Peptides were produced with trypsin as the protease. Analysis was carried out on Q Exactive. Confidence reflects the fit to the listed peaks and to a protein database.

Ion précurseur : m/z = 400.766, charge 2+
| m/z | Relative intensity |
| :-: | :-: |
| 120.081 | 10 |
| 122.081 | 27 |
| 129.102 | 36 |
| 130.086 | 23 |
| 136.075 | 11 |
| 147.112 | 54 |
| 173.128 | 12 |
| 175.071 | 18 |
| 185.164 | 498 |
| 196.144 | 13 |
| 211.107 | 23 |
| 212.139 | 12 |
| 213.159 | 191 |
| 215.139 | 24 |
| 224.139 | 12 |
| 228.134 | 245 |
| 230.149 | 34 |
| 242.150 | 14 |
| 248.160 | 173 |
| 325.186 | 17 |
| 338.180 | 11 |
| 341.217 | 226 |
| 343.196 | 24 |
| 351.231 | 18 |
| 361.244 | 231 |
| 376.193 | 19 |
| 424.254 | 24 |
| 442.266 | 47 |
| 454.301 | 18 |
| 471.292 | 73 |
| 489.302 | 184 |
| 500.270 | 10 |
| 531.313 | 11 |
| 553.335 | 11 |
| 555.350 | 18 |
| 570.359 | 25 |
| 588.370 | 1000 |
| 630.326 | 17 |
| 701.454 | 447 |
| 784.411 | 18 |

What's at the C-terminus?
Lysine, i.e. K.

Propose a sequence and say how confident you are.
{"VLVQITK": "98%"}

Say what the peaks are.
129.102 y1-H2O
130.086 y1-NH3
147.112 y1
185.164 a2
213.159 b2
215.139 internal IT
228.134 internal VQ
230.149 y2-H2O
242.150 internal QI
248.160 y2
325.186 internal QIT-H2O
341.217 internal LVQ
343.196 internal QIT
351.231 y6++
361.244 y3
442.266 internal VQIT
454.301 internal LVQI
471.292 y4-H2O
489.302 y4
570.359 y5-H2O
588.370 y5
701.454 y6

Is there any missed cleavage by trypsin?
None present.

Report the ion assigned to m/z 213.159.
m/z 213.159 = b2; the first 2 residues (VL), charge 1+.

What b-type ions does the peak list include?
b2.

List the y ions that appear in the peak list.
y1, y2, y3, y4, y5 and y6.